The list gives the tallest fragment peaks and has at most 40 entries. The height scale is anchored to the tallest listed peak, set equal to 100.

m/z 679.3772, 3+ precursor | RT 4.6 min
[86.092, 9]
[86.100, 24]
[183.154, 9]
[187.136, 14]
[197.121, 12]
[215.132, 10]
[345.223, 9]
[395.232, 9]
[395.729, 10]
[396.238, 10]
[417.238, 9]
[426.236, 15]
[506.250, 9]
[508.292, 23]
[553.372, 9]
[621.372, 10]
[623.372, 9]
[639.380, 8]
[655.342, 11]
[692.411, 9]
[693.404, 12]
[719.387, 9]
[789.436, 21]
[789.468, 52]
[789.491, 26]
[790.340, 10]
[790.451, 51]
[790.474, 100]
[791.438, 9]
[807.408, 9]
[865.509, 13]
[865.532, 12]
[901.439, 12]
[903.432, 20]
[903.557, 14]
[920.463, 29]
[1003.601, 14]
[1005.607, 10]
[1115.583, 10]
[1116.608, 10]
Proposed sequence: TLYQNEGIITLPALYLGR with an M+1 precursor, 0.75 or TLYQDEGIITLPALYLGR, 0.15
The fragments do not clearly separate these candidates.
Identified fragments (top candidate): b2-H2O = 197.12, b2 = 215.13, y3 = 345.22, y7++ = 395.23, y7++ 13C = 395.73, y7++ 13C2 = 396.24, b4 = 506.25, y4 = 508.29, y5 = 621.37, y6 = 692.41, y6 13C = 693.40, y7 = 789.47, b8-H2O = 901.44, y9 = 1003.60, b10-H2O = 1115.58

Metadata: Protease for the digest: trypsin.